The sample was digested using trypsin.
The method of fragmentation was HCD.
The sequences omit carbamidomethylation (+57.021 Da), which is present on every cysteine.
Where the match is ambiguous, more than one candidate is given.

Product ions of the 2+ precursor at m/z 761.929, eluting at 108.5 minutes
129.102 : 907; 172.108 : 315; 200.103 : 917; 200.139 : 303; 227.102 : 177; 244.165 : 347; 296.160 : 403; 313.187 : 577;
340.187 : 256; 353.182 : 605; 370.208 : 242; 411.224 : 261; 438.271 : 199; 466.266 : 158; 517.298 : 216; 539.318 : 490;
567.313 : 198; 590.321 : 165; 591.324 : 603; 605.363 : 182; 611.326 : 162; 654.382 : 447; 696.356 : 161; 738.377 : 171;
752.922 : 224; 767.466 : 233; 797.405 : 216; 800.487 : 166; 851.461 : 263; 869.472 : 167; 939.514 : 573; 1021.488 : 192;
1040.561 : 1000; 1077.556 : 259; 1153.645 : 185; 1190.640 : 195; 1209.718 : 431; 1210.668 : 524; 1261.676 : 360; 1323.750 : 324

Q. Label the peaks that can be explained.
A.
* 172.108 = a2
* 200.103 = b2
* 200.139 = internal-AK
* 227.102 = internal-PE
* 244.165 = y2
* 296.160 = b3-NH3
* 313.187 = b3
* 340.187 = internal-LPE
* 353.182 = b4-NH3
* 370.208 = b4
* 411.224 = internal-PELA
* 466.266 = b5-NH3
* 539.318 = y5-H2O
* 567.313 = b6-NH3
* 654.382 = y6
* 738.377 = b8-H2O
* 752.922 = prec-H2O 2+
* 767.466 = y7
* 851.461 = b9-H2O
* 869.472 = b9
* 939.514 = y9
* 1040.561 = y10
* 1077.556 = b11-H2O
* 1153.645 = y11
* 1190.640 = b12-H2O
* 1210.668 = y12
* 1261.676 = b13-H2O
* 1323.750 = y13

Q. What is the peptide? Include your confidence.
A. QALGLTGDLPELAKP 99%

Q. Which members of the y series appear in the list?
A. y2, y6, y7, y9, y10, y11, y12 and y13.